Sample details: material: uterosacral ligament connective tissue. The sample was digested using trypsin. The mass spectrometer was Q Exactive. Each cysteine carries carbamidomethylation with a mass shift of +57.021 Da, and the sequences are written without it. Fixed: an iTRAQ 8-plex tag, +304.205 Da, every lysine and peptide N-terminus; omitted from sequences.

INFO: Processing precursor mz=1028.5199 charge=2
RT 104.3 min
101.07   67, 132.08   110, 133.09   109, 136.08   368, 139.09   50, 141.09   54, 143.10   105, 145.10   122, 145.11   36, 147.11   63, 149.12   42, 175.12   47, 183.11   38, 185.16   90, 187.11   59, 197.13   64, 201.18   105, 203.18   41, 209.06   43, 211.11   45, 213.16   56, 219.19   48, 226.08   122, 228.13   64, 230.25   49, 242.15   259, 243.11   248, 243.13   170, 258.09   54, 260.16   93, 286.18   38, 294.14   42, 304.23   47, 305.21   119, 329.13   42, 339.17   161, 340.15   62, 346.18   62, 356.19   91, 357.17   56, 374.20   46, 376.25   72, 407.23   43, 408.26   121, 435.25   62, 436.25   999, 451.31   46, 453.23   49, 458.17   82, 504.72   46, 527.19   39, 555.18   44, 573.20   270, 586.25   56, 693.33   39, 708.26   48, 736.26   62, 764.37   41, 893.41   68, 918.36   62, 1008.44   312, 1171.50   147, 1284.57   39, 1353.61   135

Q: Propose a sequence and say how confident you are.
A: MPCAEDYLSVVLNQL 99%

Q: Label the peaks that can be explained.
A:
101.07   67 imm. Q, 132.08   110 ?, 133.09   109 ?, 136.08   368 imm. Y, 139.09   50 ?, 141.09   54 ?, 143.10   105 ?, 145.10   122 ?, 145.11   36 ?, 147.11   63 ?, 149.12   42 ?, 175.12   47 ?, 183.11   38 ?, 185.16   90 VL-CO internal, 187.11   59 SV internal, 197.13   64 ?, 201.18   105 ?, 203.18   41 ?, 209.06   43 ?, 211.11   45 ?, 213.16   56 VL internal, 219.19   48 ?, 226.08   122 ?, 228.13   64 LN internal, 230.25   49 ?, 242.15   259 y2-H2O, 243.11   248 NQ internal, 243.13   170 y2-NH3, 258.09   54 PC internal, 260.16   93 y2, 286.18   38 SVV internal, 294.14   42 ?, 304.23   47 ?, 305.21   119 intact tag, 329.13   42 PCA internal, 339.17   161 ?, 340.15   62 ?, 346.18   62 ?, 356.19   91 y3-H2O, 357.17   56 y3-NH3, 374.20   46 y3, 376.25   72 ?, 407.23   43 ?, 408.26   121 a1, 435.25   62 ?, 436.25   999 b1, 451.31   46 ?, 453.23   49 ?, 458.17   82 PCAE internal, 504.72   46 ?, 527.19   39 ?, 555.18   44 ?, 573.20   270 PCAED internal, 586.25   56 ?, 693.33   39 b3, 708.26   48 ?, 736.26   62 PCAEDY internal, 764.37   41 b4, 893.41   68 b5, 918.36   62 ?, 1008.44   312 b6, 1171.50   147 b7, 1284.57   39 b8, 1353.61   135 b9-H2O

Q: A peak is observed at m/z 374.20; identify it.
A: mz=374.20; ion=y3; description=the last 3 residues (NQL), charge 1+